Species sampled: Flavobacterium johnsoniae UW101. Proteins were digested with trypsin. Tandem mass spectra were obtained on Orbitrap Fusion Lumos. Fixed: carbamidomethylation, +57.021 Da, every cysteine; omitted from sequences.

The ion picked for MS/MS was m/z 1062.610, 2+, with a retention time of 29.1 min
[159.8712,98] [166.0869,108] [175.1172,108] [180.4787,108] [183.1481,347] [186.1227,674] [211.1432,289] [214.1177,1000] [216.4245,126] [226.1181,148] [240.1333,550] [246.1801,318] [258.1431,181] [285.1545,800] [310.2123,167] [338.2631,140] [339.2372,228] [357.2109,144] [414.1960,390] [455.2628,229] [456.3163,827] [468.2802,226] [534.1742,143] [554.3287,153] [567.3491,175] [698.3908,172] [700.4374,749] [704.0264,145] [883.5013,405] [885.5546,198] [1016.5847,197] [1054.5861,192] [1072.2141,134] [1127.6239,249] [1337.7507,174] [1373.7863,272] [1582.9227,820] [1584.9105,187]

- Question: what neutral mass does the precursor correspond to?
  From (m/z − 1.00728) × 2 we get 2123.205 Da.

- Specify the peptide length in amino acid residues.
  Length: 19 residues.

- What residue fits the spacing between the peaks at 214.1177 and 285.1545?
  The spacing of 71.0368 matches alanine (A), whose residue mass is 71.0371.

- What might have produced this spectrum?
  - NVAEKPIKEVMGKPFPIVK (high)

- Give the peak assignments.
  246.1801: y2, 456.3163: y4, 700.4374: y6, 885.5546: y8, 1016.5847: y9, 1582.9227: y14, 214.1177: b2, 285.1545: b3, 414.1960: b4, 186.1227: a2, 183.1481: internal PI-CO, 211.1432: internal PI, 240.1333: internal EK-H2O, 258.1431: internal EK, 310.2123: internal PIV, 339.2372: internal KPI, 357.2109: internal KEV, 455.2628: internal PFPI, 468.2802: internal EKPI, 554.3287: internal PFPIV, 567.3491: internal PIKEV, 698.3908: internal PIKEVM

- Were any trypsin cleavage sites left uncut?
  1; cleavage was missed after K8.

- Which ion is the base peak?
  The peak at m/z 214.1177 is b2: the first 2 residues (NV), charge 1+.